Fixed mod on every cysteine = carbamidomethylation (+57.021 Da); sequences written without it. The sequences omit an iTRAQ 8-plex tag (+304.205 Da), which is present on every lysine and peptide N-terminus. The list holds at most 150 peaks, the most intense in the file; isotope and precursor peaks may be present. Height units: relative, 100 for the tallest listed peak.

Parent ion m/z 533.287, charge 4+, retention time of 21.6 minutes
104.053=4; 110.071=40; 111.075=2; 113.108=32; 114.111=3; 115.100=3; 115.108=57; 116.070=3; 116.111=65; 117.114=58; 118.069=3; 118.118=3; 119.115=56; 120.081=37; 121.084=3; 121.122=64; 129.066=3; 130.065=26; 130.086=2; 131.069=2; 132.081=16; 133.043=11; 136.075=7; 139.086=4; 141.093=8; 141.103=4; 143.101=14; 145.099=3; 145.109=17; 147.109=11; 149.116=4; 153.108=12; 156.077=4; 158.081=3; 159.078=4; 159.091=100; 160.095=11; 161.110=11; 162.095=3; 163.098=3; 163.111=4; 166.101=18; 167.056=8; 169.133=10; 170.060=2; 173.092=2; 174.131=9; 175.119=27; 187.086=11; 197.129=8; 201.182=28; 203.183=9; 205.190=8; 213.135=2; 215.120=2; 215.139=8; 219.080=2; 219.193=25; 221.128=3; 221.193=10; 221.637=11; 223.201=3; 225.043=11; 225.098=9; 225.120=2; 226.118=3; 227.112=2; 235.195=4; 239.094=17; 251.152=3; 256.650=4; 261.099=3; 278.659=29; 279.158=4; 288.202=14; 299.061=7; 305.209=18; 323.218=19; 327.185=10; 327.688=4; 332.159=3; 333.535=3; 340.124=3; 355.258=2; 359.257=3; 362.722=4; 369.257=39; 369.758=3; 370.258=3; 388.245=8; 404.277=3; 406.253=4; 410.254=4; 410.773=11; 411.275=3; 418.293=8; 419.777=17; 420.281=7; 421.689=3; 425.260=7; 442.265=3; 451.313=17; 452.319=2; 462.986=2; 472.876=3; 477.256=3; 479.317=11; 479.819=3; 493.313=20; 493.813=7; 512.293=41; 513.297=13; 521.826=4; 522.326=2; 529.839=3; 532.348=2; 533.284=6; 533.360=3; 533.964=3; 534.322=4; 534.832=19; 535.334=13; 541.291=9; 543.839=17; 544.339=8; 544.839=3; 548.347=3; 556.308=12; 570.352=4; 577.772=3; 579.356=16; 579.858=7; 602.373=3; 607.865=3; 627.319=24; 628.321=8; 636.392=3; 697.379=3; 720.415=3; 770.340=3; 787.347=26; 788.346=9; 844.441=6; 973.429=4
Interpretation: KTFTAWCN(+0.98)SHLR
Confidence in the match: 99%
Molecular formula: C81[13C]14H148N26[15N]2O25S
Monoisotopic mass: 2129.1302 Da
Share of listed intensity explained: 55%
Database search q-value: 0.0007
Precursor neutral mass: 2129.119 Da
Order not fixed by the main ion series: none
Labelled peaks: y1 +R 175.119; y2 +L 288.202; y3 +H 425.260; y3++ 213.135; y4 +S 512.293; y4++ 256.650; y5 +N(+0.98) 627.319; y6 +C 787.347; y7 +W 973.429; b1++ +K 369.257; b2++ +T 419.777; b3++ +F 493.313; b4++ +T 543.839; b5++ +A 579.356; b2-H2O++ 410.773; b5-H2O++ 570.352; b9-H2O++ 844.441; internal TA 173.092; internal SH 225.098; internal HL 251.152; internal N(+0.98)SH 340.124; H immonium 110.071; C(cam) immonium 133.043; W immonium 159.091; tag reporter 113.108; tag reporter 114.111; tag reporter 115.108; tag reporter 116.111; tag reporter 117.114; tag reporter 118.118; tag reporter 119.115; tag reporter 121.122; H immonium isotope 111.075; W immonium isotope 160.095; b1++ isotope 369.758; b2-H2O++ isotope 411.275; b2++ isotope 420.281; b3++ isotope 493.813; y4 isotope 513.297; b4++ isotope 544.339; b4++ 2nd isotope 544.839; b5++ isotope 579.858; y5 isotope 628.321; y6 isotope 788.346

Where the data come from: The enzyme used for digestion was trypsin. Measurements were performed with Q Exactive as the instrument.